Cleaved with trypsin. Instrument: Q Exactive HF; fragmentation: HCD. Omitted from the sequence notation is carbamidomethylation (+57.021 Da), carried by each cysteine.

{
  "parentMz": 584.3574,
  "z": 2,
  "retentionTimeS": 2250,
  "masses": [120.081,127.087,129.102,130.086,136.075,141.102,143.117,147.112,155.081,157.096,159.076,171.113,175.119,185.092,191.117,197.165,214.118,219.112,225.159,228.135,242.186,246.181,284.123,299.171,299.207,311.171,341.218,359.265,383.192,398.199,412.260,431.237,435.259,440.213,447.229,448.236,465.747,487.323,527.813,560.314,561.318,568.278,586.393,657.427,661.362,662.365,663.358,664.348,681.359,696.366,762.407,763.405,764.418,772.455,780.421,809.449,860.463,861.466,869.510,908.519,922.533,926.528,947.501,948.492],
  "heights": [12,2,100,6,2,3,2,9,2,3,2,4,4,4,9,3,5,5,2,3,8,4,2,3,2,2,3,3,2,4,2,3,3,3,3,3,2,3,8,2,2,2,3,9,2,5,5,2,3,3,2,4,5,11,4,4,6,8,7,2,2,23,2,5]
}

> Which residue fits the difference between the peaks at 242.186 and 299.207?
Here the gap is 57.021, a match for glycine (G) with its residue mass of 57.021.

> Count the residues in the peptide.
Its length is 11 residues.

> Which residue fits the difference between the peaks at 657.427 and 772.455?
The observed gap, 115.028, agrees with the residue mass of asparagine (N) with deamidation, 115.027.

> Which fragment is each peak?
y1 +K 147.112, y2 +V 246.181, y3 +L 359.265, y4 +Q 487.323, y5 +V 586.393, y6 +A 657.427, y7 +N(+0.98) 772.455, y8 +P 869.510, y8++ 435.259, y9 +G 926.528, y10++ +K 527.813, b2 +IK 242.186, b3 +G 299.207, b8 809.449, b9 +L 922.533, y1-H2O 129.102, y1-NH3 130.086, b2-NH3 225.159, int PN(+0.98)A 284.123, int AVQ 299.171, int VQL 341.218, int PN(+0.98)AV 383.192, int KGPN(+0.98) 398.199

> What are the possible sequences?
IKGPN(+0.98)AVQLVK (99%)

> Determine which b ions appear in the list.
b2, b3, b8 and b9.

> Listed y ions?
y1, y2, y3, y4, y5, y6, y7, y8, y9 and y10.

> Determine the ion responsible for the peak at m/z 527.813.
The peak at m/z 527.813 belongs to y10++, i.e. the last 10 residues (KGPNAVQLVK), charge 2+.